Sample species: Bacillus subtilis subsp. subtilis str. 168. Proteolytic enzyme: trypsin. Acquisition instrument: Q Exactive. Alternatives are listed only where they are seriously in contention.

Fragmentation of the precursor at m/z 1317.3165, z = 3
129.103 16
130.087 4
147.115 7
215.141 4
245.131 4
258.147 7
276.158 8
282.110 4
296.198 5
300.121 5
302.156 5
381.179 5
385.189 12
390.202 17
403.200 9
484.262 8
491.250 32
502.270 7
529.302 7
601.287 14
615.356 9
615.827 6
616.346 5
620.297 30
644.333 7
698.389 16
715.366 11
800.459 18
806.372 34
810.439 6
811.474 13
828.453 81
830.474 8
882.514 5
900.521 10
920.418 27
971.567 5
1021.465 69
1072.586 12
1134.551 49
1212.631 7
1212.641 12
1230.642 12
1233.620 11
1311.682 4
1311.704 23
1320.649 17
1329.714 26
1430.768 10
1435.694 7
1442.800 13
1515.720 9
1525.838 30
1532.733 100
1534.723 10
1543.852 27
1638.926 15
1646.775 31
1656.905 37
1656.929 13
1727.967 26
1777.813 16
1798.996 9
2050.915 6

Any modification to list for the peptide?
No modification to report.

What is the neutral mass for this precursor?
First m/z − 1.00728, then × 3: 3948.928 Da.

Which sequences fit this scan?
KVTAEDALPFGTVLTLAATGSEMNPDSVITNWETNEK, probability 0.99

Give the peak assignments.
[(129.103, "y1-H2O"), (130.087, "y1-NH3"), (147.115, "y1"), (215.141, "int. LT"), (245.131, "int. PF"), (258.147, "y2-H2O"), (276.158, "y2"), (282.110, "int. PDS-H2O"), (300.121, "int. PDS"), (390.202, "y3"), (403.200, "int. PFGT"), (491.250, "y4"), (502.270, "int. PFGTV"), (529.302, "b5"), (615.356, "int. PFGTVL"), (615.827, "b12 2+"), (620.297, "y5"), (644.333, "b6"), (715.366, "b7"), (800.459, "a8"), (806.372, "y6"), (810.439, "b8-H2O"), (828.453, "b8"), (920.418, "y7"), (1021.465, "y8"), (1072.586, "b10"), (1134.551, "y9"), (1212.631, "b12-H2O"), (1230.642, "b12"), (1233.620, "y10"), (1311.704, "b13-H2O"), (1320.649, "y11"), (1329.714, "b13"), (1435.694, "y12"), (1442.800, "b14"), (1515.720, "y13-NH3"), (1525.838, "b15-H2O"), (1532.733, "y13"), (1543.852, "b15"), (1638.926, "b16-H2O"), (1646.775, "y14"), (1656.929, "b16"), (1727.967, "b17"), (1777.813, "y15"), (1798.996, "b18"), (2050.915, "y18")]

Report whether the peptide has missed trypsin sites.
1 missed, following K1.

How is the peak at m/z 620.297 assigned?
The peak at m/z 620.297 comes from y5, that is, the last 5 residues (ETNEK), charge 1+.

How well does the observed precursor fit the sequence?
The m/z calculates to 1317.3174, so the error is -0.7 ppm.

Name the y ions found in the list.
y1, y2, y3, y4, y5, y6, y7, y8, y9, y10, y11, y12, y13, y14, y15 and y18.